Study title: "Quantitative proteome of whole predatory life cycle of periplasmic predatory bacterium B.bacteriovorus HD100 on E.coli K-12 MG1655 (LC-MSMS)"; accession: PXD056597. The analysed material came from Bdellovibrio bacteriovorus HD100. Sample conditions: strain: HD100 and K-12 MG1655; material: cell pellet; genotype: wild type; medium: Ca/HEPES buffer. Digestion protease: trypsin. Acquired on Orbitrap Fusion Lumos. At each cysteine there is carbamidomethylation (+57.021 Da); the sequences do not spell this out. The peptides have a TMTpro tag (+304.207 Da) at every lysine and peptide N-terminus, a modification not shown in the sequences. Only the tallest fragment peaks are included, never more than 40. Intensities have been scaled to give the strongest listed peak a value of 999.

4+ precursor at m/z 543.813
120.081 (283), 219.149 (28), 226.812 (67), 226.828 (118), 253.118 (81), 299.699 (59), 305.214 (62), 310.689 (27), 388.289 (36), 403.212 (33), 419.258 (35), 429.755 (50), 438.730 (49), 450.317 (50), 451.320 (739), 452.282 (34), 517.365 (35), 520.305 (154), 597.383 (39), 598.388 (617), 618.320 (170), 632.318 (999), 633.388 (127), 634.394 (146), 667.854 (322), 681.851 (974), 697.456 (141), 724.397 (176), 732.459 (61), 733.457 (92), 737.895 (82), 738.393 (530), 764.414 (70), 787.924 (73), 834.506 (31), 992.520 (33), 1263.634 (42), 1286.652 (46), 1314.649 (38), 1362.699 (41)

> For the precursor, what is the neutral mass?
Take the m/z, subtract 1.00728, multiply what remains by 4, and you get 2171.223 Da.

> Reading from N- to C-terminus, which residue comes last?
Lysine, symbol K.

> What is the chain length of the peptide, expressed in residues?
It contains 13 residues.

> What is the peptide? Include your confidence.
FNEPERGEVIVFK
Confidence in the match: 99%

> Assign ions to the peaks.
632.318	b8²⁺
681.851	b9²⁺
451.320	y1
598.388	y2
738.393	b10²⁺
120.081	immonium F
697.456	y3
787.924	b11²⁺
305.214	cleaved tag
299.699	y2²⁺
1263.634	b8
1362.699	b9
452.282	b1

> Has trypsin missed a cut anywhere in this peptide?
The enzyme failed to cut after R6, giving a count of 1.

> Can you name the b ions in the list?
b1, b8, b9, b10 and b11.

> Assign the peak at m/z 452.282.
Ion: b1. m/z: 452.282. Corresponds to the first residue (F), charge 1+.

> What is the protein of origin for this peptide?
Signal peptidase I (lepB, Q6MPK1), residues 80 to 92.